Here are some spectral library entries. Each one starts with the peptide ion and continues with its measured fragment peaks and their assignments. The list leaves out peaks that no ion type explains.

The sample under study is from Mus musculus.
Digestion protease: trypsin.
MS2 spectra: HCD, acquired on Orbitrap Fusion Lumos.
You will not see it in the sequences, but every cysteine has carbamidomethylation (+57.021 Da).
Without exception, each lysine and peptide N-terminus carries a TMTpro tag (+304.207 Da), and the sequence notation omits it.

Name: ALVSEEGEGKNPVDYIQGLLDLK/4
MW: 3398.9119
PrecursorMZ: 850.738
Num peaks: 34
136.076 8 immonium Y
186.087 8 int(QG)
299.172 9 int(IQG)
305.214 9 tag ion
312.156 25 int(PVD)
376.251 13 b1
426.199 8 int(NPVD)
451.320 71 y1
475.219 5 int(PVDY)
489.336 15 b2
564.404 43 y2
588.405 35 b3
604.373 10 int(GKN)
657.426 5 b4-18
675.436 13 b4
679.431 57 y3
792.517 45 y4
795.957 5 b10-18^2+
804.480 17 b5
804.957 29 b10^2+
852.975 5 b11-18^2+
853.473 8 b11-17^2+
861.979 100 b11^2+
905.602 8 y5
933.516 16 b6
960.039 12 b13^2+
962.623 16 y6
990.544 9 b7
1017.552 42 b14^2+
1073.652 8 y7-17
1099.084 22 b15^2+
1119.581 8 b8
1155.629 8 b16^2+
1156.128 14 b16^2+ M+1
Reliability: very high, 99%

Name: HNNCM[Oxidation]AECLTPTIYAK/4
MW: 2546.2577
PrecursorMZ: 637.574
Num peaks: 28
136.076 40 immonium Y
171.113 14 int(TP-28)
181.098 26 int(TP-18)
199.108 18 int(TP)
305.215 19 tag ion
335.684 8 b3^2+
357.160 8 int(CLT-18)
375.170 6 int(CLT)
415.699 13 b4^2+
442.274 15 b1
451.321 100 y1
489.218 31 b5^2+
522.358 97 y2
524.736 36 b6^2+
580.745 7 b7-17^2+
589.258 84 b7^2+
660.760 10 b8-17^2+
669.273 82 b8^2+
670.361 8 b3
685.422 85 y3
725.816 25 b9^2+
767.334 44 b10-18^2+
776.341 27 b10^2+
798.506 12 y4
830.393 8 b4
996.609 9 y6
1048.465 7 b6
1177.509 13 b7
Reliability: very high, 99%

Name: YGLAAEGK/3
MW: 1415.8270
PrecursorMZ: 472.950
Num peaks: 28
102.055 15 immonium E
115.087 5 int(AA-28)
136.076 2 immonium Y
143.081 5 int(AA)
169.061 6 int(EG-18)
173.092 10 int(AE-28)
187.072 1 int(EG)
201.087 13 int(AE)
226.164 12 y1^2+
254.675 10 y2^2+
272.124 1 int(AAE)
305.215 16 tag ion
310.190 5 y3-18^2+
440.285 5 a1
451.320 25 y1
468.278 15 b1
508.342 86 y2
525.299 63 b2
610.389 25 a3
619.374 12 y3-18
637.384 27 y3
638.384 100 b3
681.425 6 a4
708.422 10 y4
709.421 71 b4
752.462 2 a5
779.458 2 y5
780.459 15 b5
Reliability: very high, 99%

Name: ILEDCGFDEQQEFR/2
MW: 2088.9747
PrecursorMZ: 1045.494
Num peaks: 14
120.081 15 immonium F
158.092 17 y1-17
175.119 71 y1
305.214 56 tag ion
322.187 51 y2
390.302 56 a1
418.299 100 b1
531.383 18 b2
660.427 20 b3
707.348 36 y5
775.449 18 b4
836.393 97 y6
1315.534 34 y10
1383.628 19 b9
Reliability: very high, 99%